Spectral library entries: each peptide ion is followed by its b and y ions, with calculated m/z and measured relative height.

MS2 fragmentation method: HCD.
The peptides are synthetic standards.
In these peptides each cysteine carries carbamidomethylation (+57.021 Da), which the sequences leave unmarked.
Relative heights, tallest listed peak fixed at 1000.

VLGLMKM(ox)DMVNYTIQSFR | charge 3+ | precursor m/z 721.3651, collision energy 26
Mz 175.119 Int 90 y1
Mz 213.160 Int 340 b2
Mz 270.181 Int 150 b3
Mz 383.265 Int 80 b4
Mz 409.219 Int 170 y3
Mz 452.735 Int 40 b8²⁺
Mz 457.740 Int 30 y7²⁺
Mz 514.762 Int 60 y8²⁺
Mz 518.255 Int 110 b9²⁺
Mz 537.278 Int 330 y4
Mz 567.790 Int 50 b10²⁺
Mz 624.811 Int 90 b11²⁺
Mz 650.362 Int 390 y5
Mz 706.343 Int 100 b12²⁺
Mz 751.410 Int 620 y6
Mz 756.867 Int 70 b13²⁺
Mz 824.895 Int 80 y13²⁺
Mz 890.415 Int 260 y14²⁺
Mz 904.463 Int 60 b8
Mz 914.473 Int 400 y7
Mz 946.957 Int 70 y15²⁺
Mz 975.468 Int 1000 y16²⁺
Mz 1028.516 Int 420 y8
Mz 1032.010 Int 80 y17²⁺
Mz 1035.504 Int 180 b9
Mz 1127.584 Int 70 y9
Mz 1134.572 Int 120 b10
Mz 1248.615 Int 70 b11

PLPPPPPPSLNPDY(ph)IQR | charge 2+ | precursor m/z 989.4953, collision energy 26
Mz 211.144 Int 20 b2
Mz 690.321 Int 20 y11²⁺
Mz 738.848 Int 30 y12²⁺
Mz 787.374 Int 380 y13²⁺
Mz 835.901 Int 120 y14²⁺
Mz 884.427 Int 1000 y15²⁺
Mz 1476.688 Int 10 y12
Mz 1573.741 Int 20 y13
Mz 1670.794 Int 10 y14

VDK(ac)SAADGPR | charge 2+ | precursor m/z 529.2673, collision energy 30
Mz 175.119 Int 20 y1
Mz 215.103 Int 120 b2
Mz 272.172 Int 30 y2
Mz 329.193 Int 440 y3
Mz 385.208 Int 270 b3
Mz 422.220 Int 330 y8²⁺
Mz 444.220 Int 130 y4
Mz 472.240 Int 40 b4
Mz 479.733 Int 140 y9²⁺
Mz 515.257 Int 280 y5
Mz 543.277 Int 20 b5
Mz 586.294 Int 460 y6
Mz 614.314 Int 10 b6
Mz 673.326 Int 1000 y7
Mz 729.341 Int 10 b7
Mz 843.432 Int 270 y8
Mz 958.459 Int 230 y9

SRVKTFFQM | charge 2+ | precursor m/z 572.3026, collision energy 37
Mz 150.058 Int 540 y1
Mz 244.140 Int 360 b2
Mz 278.117 Int 320 y2
Mz 343.209 Int 260 b3
Mz 360.214 Int 190 b6²⁺
Mz 425.185 Int 40 y3
Mz 433.748 Int 100 b7²⁺
Mz 471.304 Int 620 b4
Mz 497.777 Int 150 b8²⁺
Mz 572.352 Int 260 b5
Mz 719.420 Int 1000 b6
Mz 866.488 Int 750 b7
Mz 994.547 Int 150 b8

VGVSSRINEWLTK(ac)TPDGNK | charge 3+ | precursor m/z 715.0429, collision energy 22
Mz 147.113 Int 140 y1
Mz 256.166 Int 40 b3
Mz 318.177 Int 70 y3
Mz 401.209 Int 50 y7²⁺
Mz 451.733 Int 300 y8²⁺
Mz 471.754 Int 50 b9²⁺
Mz 508.275 Int 200 y9²⁺
Mz 530.257 Int 500 y5
Mz 564.793 Int 420 b10²⁺
Mz 601.314 Int 40 y10²⁺
Mz 621.336 Int 560 b11²⁺
Mz 631.305 Int 600 y6
Mz 671.859 Int 220 b12²⁺
Mz 756.912 Int 70 b13²⁺
Mz 801.410 Int 360 y7
Mz 807.436 Int 280 b14²⁺
Mz 902.458 Int 1000 y8
Mz 913.476 Int 70 b16²⁺
Mz 941.987 Int 50 b17²⁺
Mz 942.500 Int 240 b9
Mz 944.482 Int 470 y16²⁺
Mz 994.016 Int 260 y17²⁺
Mz 1015.542 Int 410 y9
Mz 1022.527 Int 370 y18²⁺
Mz 1128.580 Int 250 b10
Mz 1241.664 Int 270 b11
Mz 1342.711 Int 60 b12